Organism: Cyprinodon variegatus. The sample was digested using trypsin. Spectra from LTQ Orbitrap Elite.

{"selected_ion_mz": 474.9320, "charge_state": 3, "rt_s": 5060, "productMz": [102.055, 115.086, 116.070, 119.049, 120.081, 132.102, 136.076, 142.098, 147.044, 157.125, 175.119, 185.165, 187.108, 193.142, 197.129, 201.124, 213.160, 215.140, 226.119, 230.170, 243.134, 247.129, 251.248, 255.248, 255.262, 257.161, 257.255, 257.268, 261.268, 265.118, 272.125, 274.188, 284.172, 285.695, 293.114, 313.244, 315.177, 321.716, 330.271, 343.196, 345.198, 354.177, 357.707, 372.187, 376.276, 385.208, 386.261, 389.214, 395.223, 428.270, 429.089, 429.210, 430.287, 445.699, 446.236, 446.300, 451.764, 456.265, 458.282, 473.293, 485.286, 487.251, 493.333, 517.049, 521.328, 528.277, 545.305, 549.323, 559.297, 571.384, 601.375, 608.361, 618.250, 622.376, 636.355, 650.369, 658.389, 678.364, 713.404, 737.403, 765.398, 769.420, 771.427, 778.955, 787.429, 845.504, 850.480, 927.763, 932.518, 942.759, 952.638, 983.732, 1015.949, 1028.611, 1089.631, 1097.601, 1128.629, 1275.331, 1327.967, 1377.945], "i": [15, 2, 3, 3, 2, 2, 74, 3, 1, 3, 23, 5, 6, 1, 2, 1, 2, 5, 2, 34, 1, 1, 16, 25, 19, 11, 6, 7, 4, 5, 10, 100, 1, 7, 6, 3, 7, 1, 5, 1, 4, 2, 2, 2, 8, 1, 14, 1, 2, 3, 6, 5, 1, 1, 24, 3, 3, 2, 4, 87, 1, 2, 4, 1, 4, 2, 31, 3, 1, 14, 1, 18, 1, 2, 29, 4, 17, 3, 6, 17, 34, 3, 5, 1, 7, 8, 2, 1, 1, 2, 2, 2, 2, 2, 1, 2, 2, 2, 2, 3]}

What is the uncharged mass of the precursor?
Subtract 1.00728 from the m/z and multiply the result by 3: 1421.774 Da.

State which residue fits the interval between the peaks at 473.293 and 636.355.
Spacing 163.062 -> tyrosine (Y), residue mass 163.063.

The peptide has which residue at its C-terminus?
Arginine, written R.

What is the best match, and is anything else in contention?
DK[TMT6plex]YEIVGDVR
Assignment confidence: 0.99
Lower-ranked matches: none close

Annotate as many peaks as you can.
{"102.055": "imm(E)", "136.076": "imm(Y)", "175.119": "y1", "185.165": "int IV-CO", "213.160": "int IV", "215.140": "int EI-CO", "230.170": "cleaved tag", "243.134": "int EI", "257.161": "y2-NH3", "265.118": "int YE-CO", "272.125": "int VGD", "274.188": "y2", "293.114": "int YE", "372.187": "y3-NH3", "385.208": "int IVGD", "389.214": "y3", "429.210": "y4-NH3", "446.236": "y4", "456.265": "b2-NH3", "473.293": "b2", "493.333": "int K[TMT6plex]Y-CO", "521.328": "int K[TMT6plex]Y", "528.277": "y5-NH3", "545.305": "y5", "608.361": "a3", "636.355": "b3", "650.369": "int K[TMT6plex]YE", "658.389": "y6", "737.403": "a4", "765.398": "b4", "769.420": "y7-H2O", "787.429": "y7"}

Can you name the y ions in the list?
y1, y2, y3, y4, y5, y6 and y7.

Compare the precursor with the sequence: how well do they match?
Calculated m/z: 474.9312; error: +1.7 ppm.

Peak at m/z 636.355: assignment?
The annotation at m/z 636.355 is b3, which stands for the first 3 residues (DKY), charge 1+.